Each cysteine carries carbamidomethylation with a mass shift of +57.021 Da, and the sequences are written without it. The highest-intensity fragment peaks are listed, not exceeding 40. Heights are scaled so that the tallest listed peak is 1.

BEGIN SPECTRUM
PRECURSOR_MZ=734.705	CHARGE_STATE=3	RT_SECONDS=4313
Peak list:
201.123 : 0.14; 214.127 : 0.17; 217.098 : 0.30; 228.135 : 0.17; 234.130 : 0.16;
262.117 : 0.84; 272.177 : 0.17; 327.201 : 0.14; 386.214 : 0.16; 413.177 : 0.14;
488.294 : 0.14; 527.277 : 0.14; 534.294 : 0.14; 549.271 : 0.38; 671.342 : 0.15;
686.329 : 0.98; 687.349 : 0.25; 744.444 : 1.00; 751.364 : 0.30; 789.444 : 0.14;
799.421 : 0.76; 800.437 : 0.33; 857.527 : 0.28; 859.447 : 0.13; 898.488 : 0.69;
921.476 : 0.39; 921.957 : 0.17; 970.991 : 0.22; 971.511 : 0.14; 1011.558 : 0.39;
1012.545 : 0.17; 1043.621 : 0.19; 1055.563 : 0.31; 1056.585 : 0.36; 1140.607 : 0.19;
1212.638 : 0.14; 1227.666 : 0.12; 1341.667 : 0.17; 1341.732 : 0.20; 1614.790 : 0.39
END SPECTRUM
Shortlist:
1. FNVNLLCNSEIVLHYNPR: 99%
Mods: only the fixed ones | Formula: C98H152N28O28S | Calculated mass: 2201.1052 Da | Explained intensity: 55% | Bond coverage: 14 of 17 | Neutral mass: 2201.093 Da | Residues whose order the peaks leave open: F1-N2, N4-L5, P17-R18
Interpreted peaks: 686.329 y5, 262.117 b2, 799.421 y6, 898.488 y7, 921.476 y15^2+, 1614.790 y13, 1011.558 y8, 549.271 y4, 751.364 y12^2+, 970.991 y16^2+, 1140.607 y9, 1341.667 y11, 272.177 y2, 386.214 y3, 671.342 y11^2+, 327.201 VNL internal, 1227.666 y10

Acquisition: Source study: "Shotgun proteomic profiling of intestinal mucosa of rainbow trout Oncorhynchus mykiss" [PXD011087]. This one is from Oncorhynchus mykiss. Digestion enzyme: trypsin. What were the spectra measured on? TripleTOF 5600.